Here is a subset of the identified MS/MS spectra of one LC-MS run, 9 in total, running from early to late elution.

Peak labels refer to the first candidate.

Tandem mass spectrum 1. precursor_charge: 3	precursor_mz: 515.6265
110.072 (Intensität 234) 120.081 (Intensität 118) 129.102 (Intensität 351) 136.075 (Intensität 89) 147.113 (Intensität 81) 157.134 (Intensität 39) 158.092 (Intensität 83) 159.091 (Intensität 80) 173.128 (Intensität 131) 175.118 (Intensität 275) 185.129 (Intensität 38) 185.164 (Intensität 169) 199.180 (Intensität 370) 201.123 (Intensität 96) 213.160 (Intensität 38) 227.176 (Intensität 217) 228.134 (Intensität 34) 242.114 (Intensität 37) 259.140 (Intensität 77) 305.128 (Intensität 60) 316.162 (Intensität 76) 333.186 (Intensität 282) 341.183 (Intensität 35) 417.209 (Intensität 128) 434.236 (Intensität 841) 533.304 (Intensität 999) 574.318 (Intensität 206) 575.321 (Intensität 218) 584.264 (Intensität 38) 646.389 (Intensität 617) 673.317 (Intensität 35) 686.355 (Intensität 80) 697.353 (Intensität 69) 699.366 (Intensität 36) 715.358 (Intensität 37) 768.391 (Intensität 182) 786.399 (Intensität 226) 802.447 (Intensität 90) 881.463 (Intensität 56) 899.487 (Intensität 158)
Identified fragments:
mz,ion
157.134,a2
158.092,y1-NH3
173.128,SI-CO internal
175.118,y1
185.129,b2
185.164,IV-CO internal
199.180,II-CO internal
201.123,SI internal
213.160,IV internal
227.176,II internal
259.140,y2-NH3
316.162,y3-NH3
333.186,y3
341.183,b7-H2O++
417.209,y4-NH3
434.236,y4
533.304,y5
646.389,y6
699.366,b7
768.391,b8-H2O
786.399,b8
881.463,b9-H2O
899.487,b9
Interpretation: IAKEEGASIIVTGTR
Estimated confidence: very strong, 99%
Monoisotopic mass: 1543.8570 Da
Bond coverage: 8 of 14
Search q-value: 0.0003
Source protein: UspA domain-containing protein (DPMN_004528, A0A9D4MRG4)
Location: 23-37
Taxon: Dreissena polymorpha

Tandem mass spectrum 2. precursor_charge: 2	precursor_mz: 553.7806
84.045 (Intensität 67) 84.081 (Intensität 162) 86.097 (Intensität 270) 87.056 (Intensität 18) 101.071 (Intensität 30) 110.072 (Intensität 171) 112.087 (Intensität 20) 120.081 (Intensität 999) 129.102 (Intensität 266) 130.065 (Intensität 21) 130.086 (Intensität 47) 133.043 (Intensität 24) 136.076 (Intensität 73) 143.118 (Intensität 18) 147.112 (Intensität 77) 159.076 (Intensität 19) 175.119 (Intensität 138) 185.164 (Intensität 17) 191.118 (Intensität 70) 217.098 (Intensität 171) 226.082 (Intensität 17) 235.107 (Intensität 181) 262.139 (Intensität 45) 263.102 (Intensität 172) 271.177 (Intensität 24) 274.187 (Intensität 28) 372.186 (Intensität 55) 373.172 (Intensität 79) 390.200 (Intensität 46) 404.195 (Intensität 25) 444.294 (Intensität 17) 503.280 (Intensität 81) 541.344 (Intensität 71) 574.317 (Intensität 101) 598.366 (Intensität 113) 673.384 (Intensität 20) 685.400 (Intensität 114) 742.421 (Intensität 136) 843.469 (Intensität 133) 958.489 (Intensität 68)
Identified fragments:
mz,ion
84.045,imm. Q-NH3
84.081,imm. K-NH3
86.097,imm. L/I
87.056,imm. N
101.071,imm. Q
120.081,imm. F
129.102,y1-H2O
130.086,y1-NH3
147.112,y1
235.107,a2
262.139,y2
263.102,b2
372.186,y3-H2O
373.172,y3-NH3
390.200,y3
503.280,y4
574.317,y5
673.384,y6
Interpretation: FDGNVALQDK
Estimated confidence: strong, 90%
Monoisotopic mass: 1105.5404 Da
Bond coverage: 7 of 9
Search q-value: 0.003
Source protein: Alpha-macroglobulin-like TED domain-containing protein (DPMN_108718, A0A9D4K911)
Location: 50-59
Taxon: Dreissena polymorpha

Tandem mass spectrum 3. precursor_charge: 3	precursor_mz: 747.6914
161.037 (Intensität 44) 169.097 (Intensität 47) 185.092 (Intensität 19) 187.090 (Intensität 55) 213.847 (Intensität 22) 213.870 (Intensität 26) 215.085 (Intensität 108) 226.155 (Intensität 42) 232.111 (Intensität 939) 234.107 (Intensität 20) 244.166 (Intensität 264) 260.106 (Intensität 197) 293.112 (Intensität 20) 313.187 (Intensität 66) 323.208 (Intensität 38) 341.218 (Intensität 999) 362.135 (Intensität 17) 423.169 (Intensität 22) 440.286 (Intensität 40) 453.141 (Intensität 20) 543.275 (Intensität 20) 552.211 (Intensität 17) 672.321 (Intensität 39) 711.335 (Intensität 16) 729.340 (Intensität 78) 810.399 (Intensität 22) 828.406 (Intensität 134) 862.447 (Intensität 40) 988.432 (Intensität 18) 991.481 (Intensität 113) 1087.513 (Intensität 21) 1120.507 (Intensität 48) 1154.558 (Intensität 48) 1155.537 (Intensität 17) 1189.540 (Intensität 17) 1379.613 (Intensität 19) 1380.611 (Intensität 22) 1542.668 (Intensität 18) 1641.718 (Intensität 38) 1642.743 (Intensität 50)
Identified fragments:
mz,ion
185.092,PS internal
226.155,y2-H2O
232.111,a2
244.166,y2
260.106,b2
293.112,YE internal
313.187,PSK internal
323.208,y3-H2O
341.218,y3
423.169,C(+57.02)VY internal
440.286,y4
453.141,YEC(+57.02) internal
543.275,PSKTE internal
552.211,VYEC(+57.02) internal
672.321,PSKTEE internal
711.335,y12-H2O++
862.447,y7
988.432,b9
1087.513,b10
1154.558,y9
1379.613,b12
1380.611,b12 isotope
Interpretation: C(+57.02)VPSKTEEGVYEC(+57.02)VYVPPK
Estimated confidence: strong, 90%
Monoisotopic mass: 2240.0493 Da
Bond coverage: 7 of 18
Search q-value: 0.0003
Source protein: Uncharacterized protein (DPMN_118122, A0A9D4JN80)
Location: 305-323
Taxon: Dreissena polymorpha

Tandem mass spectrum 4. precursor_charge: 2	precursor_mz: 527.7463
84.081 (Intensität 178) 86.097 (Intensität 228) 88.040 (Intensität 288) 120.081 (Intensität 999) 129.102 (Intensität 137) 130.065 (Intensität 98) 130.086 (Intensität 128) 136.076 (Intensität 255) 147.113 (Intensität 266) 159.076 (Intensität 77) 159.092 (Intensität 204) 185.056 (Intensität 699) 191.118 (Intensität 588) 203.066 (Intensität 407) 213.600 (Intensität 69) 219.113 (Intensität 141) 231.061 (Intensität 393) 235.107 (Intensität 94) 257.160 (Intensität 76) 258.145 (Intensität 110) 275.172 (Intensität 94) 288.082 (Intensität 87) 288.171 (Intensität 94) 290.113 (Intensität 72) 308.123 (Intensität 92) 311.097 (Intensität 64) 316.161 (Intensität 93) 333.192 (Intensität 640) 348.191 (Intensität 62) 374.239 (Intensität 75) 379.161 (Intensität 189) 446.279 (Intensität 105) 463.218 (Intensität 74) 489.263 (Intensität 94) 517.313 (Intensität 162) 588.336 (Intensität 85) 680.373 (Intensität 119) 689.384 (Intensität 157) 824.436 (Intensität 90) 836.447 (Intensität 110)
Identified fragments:
mz,ion
84.081,imm. K-NH3
86.097,imm. L/I
88.040,a1
129.102,y1-H2O
130.086,y1-NH3
136.076,imm. Y
147.113,y1
159.092,imm. W
203.066,a2
231.061,b2
235.107,YA internal
288.082,b3
290.113,GSY-H2O internal
308.123,GSY internal
316.161,y2-NH3
333.192,y2
348.191,YAI internal
379.161,GSYA internal
446.279,y3
517.313,y4
680.373,y5
824.436,y7
Interpretation: DDGSYAIWK
Estimated confidence: very strong, 99%
Monoisotopic mass: 1053.4767 Da
Bond coverage: 7 of 8
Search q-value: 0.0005
Source protein: Complement component C3 (DPMN_128616, A0A9D4H4B5)
Location: 1069-1077
Taxon: Dreissena polymorpha

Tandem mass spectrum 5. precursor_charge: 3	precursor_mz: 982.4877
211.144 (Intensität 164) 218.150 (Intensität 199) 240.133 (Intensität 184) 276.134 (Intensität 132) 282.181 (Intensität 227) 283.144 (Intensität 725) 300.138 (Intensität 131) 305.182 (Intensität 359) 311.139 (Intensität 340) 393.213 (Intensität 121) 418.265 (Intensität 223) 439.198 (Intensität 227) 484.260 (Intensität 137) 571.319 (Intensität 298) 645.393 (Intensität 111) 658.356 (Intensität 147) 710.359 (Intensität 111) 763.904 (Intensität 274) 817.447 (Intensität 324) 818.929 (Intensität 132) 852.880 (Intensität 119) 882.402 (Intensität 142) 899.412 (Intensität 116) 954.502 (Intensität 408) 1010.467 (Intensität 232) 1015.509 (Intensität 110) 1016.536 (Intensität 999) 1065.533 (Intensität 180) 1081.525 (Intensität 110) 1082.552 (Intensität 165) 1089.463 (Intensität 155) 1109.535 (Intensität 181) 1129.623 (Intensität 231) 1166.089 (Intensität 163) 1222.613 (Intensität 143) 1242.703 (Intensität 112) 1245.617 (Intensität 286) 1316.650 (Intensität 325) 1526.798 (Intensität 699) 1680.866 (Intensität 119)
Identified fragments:
mz,ion
240.133,b3
300.138,PAM internal
484.260,b5
1016.536,y9
1129.623,y10
1166.089,y21++
1222.613,y22-H2O++
1242.703,y11
1680.866,y15
Interpretation: APAMLMPHESTVGHEDILPSNEIITSR
Estimated confidence: strong, 90%
Monoisotopic mass: 2944.4423 Da
Bond coverage: 7 of 26
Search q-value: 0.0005

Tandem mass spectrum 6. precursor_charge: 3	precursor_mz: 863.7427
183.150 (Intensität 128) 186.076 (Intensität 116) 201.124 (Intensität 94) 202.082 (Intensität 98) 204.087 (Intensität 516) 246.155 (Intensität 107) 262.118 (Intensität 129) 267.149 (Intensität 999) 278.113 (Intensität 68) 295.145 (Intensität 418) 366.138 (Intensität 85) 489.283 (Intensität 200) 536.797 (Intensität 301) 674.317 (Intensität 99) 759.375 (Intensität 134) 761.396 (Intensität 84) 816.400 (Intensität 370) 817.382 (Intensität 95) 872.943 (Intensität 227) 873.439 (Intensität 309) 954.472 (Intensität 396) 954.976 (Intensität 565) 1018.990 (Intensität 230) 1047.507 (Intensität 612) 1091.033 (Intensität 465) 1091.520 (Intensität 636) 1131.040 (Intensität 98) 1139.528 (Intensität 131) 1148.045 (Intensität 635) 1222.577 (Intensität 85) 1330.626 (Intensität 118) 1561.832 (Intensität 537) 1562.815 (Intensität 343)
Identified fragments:
mz,ion
201.124,IS internal
202.082,NS internal
262.118,FN internal
267.149,a2
295.145,b2
489.283,y4
536.797,y9++
674.317,y11++
759.375,y13++
816.400,y14++
872.943,y15++
873.439,y15++ isotope
954.472,y16++
954.976,y16++ isotope
1018.990,y17++
1047.507,y18++
1091.033,y19++
1139.528,y20-NH3++
1148.045,y20++
1330.626,y11-NH3
Interpretation: FFNSGEYINAVC(+57.02)DRNLAENISR
Estimated confidence: very strong, 99%
Monoisotopic mass: 2588.2078 Da
Bond coverage: 11 of 21
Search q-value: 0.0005

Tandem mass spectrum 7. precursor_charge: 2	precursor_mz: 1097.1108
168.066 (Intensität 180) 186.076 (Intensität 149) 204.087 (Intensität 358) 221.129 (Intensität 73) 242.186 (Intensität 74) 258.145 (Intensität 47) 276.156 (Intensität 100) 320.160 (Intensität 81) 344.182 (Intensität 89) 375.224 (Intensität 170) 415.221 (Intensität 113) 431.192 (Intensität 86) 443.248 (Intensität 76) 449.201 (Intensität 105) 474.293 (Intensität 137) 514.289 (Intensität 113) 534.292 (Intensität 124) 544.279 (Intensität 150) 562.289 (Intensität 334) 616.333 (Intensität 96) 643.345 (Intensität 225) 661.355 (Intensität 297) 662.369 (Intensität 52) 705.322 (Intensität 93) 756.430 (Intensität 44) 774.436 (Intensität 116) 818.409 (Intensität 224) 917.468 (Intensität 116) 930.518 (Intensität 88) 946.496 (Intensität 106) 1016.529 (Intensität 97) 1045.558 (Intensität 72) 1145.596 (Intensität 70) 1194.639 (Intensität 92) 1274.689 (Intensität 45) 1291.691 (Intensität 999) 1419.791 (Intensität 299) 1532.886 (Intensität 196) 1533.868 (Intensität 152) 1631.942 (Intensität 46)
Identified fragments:
mz,ion
242.186,LK internal
258.145,y2-H2O
276.156,y2
320.160,b3
344.182,TEL internal
375.224,y3
415.221,ATEL internal
431.192,b4-H2O
443.248,TELV internal
449.201,b4
474.293,y4
534.292,a5
544.279,b5-H2O
562.289,b5
643.345,b6-H2O
661.355,b6
756.430,b7-H2O
774.436,b7
930.518,y9
1194.639,y11
1291.691,y12
1419.791,y13
1532.886,y14
1631.942,y15
Interpretation: FATELVLKPYTGASQIVVEK
Estimated confidence: very strong, 99%
Monoisotopic mass: 2192.2093 Da
Bond coverage: 11 of 19
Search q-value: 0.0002
Source protein: Uncharacterized protein (DPMN_187041, A0A9D4I8P9)
Location: 433-452
Taxon: Dreissena polymorpha

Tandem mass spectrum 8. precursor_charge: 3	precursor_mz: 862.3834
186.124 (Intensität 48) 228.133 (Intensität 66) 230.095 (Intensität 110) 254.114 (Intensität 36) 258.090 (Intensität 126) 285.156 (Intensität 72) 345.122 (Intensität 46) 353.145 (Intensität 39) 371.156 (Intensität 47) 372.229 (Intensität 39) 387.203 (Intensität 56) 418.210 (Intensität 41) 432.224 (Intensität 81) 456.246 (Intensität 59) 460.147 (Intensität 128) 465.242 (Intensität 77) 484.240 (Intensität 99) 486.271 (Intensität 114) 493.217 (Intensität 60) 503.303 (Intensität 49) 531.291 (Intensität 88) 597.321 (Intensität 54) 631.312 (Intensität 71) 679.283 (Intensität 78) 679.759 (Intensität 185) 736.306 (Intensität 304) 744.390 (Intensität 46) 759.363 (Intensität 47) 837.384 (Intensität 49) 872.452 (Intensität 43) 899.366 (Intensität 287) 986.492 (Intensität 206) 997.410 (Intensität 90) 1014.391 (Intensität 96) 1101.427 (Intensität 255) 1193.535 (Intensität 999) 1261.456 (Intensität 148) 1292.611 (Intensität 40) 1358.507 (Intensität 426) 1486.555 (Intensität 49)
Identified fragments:
mz,ion
228.133,GGI internal
230.095,PC(+57.02)-CO internal
258.090,PC(+57.02) internal
285.156,GGIG internal
345.122,PC(+57.02)S internal
371.156,PDSA internal
456.246,a5
460.147,PC(+57.02)SD internal
484.240,b5
493.217,y4
597.321,b6
631.312,PDSALF internal
679.283,y6
679.759,y12++
736.306,y7
744.390,b7
872.452,b8
899.366,y8
986.492,b10
1014.391,y9
1101.427,y10
1261.456,y11
1358.507,y12
1486.555,y14
Interpretation: IPDSALFQGGIGAPC(+57.02)SDYGGEC(+57.02)SAR
Estimated confidence: very strong, 99%
Monoisotopic mass: 2584.1322 Da
Bond coverage: 14 of 24
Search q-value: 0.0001
Probable second peptide in the scan: FGLNVPVC(+57.02)TSSGSWGR (2+, m/z 862.42): b4 432.224, b5 531.291, y8 837.384, y9 997.410, y11 1193.535, y12 1292.611

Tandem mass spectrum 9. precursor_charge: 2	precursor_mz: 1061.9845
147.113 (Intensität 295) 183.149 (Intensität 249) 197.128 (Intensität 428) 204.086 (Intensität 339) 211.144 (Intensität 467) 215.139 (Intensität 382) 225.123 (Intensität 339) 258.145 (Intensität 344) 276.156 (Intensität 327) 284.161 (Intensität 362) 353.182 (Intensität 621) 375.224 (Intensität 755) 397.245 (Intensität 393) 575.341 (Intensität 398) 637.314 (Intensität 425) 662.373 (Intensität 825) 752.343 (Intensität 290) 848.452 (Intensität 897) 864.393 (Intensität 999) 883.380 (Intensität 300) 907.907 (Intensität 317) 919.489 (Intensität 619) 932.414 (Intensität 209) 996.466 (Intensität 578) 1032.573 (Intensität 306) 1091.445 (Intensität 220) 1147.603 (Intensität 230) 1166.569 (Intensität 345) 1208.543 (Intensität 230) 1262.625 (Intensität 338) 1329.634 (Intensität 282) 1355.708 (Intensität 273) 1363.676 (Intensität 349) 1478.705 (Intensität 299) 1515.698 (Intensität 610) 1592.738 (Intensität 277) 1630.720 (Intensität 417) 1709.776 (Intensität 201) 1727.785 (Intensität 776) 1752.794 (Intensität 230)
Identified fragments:
mz,ion
147.113,y1
215.139,a2
225.123,b2-H2O
258.145,y2-H2O
276.156,y2
353.182,b3-H2O
375.224,y3
575.341,y5
662.373,y6
848.452,y7
919.489,y8
932.414,y16-NH3++
1032.573,y9
1147.603,y10
1262.625,y11
1363.676,y12
1478.705,y13
1592.738,y14
Interpretation: ELQC(+57.02)NDTDDLAWSSIVEK
Estimated confidence: very strong, 99%
Monoisotopic mass: 2121.9525 Da
Bond coverage: 13 of 17
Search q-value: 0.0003
Source protein: ADF-H domain-containing protein (DPMN_093835, A0A9D4R2Y1)
Location: 138-155
Taxon: Dreissena polymorpha

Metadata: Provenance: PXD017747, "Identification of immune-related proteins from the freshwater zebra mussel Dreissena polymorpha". The sample material stems from Dreissena polymorpha. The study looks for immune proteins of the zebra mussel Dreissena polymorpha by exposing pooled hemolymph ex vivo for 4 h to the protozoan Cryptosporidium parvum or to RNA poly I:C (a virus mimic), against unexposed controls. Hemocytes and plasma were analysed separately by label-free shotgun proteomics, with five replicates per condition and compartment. The proteins underwent trypsin digestion. Spectrometer: Q Exactive HF.